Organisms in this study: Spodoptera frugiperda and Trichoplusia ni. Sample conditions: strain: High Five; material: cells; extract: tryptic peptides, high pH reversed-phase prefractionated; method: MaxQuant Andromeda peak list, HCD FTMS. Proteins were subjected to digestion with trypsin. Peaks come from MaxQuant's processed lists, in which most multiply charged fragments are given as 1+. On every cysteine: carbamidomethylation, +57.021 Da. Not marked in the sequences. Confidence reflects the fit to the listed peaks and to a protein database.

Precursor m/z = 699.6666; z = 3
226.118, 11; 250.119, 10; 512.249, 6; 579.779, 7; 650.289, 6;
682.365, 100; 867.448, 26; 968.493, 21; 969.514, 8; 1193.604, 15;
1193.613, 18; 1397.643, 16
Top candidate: NYQQGQGQPQTGQPNQAPR
Posterior probability: 60%
Interpreted peaks: 682.365 -> y6; 867.448 -> y8; 968.493 -> y9; 1397.643 -> b13-H2O; 1193.604 -> y11; 226.118 -> internal-QP; 250.119 -> a2; 512.249 -> internal-PQTGQ